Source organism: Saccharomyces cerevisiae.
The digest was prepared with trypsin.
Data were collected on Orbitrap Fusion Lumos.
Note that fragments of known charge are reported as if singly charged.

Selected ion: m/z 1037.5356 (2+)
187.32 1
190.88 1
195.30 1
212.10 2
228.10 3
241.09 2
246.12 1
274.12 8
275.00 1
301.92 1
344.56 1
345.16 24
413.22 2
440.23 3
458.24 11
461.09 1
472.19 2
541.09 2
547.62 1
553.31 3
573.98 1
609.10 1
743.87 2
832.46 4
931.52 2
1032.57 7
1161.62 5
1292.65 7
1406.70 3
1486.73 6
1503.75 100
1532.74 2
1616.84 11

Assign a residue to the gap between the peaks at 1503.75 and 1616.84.
The gap is 113.09, which matches leucine or isoleucine (L/I), residue mass 113.08.

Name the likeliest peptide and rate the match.
SWALLPNMETVLNSLTER 99%

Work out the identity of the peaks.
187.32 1 unassigned
190.88 1 unassigned
195.30 1 unassigned
212.10 2 int. PN
228.10 3 unassigned
241.09 2 unassigned
246.12 1 a2
274.12 8 b2
275.00 1 unassigned
301.92 1 unassigned
344.56 1 unassigned
345.16 24 b3
413.22 2 unassigned
440.23 3 b4-H2O
458.24 11 b4
461.09 1 unassigned
472.19 2 int. PNME
541.09 2 unassigned
547.62 1 unassigned
553.31 3 b5-H2O
573.98 1 unassigned
609.10 1 unassigned
743.87 2 y13-NH3²⁺
832.46 4 y7
931.52 2 y8
1032.57 7 y9
1161.62 5 y10
1292.65 7 y11
1406.70 3 y12
1486.73 6 y13-NH3
1503.75 100 y13
1532.74 2 unassigned
1616.84 11 y14

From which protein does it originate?
Eukaryotic translation initiation factor 3 subunit C (NIP1, P32497), residues 699 to 716.

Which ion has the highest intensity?
The peak at m/z 1503.75 is assigned to y13, which represents the last 13 residues (PNMETVLNSLTER), charge 1+.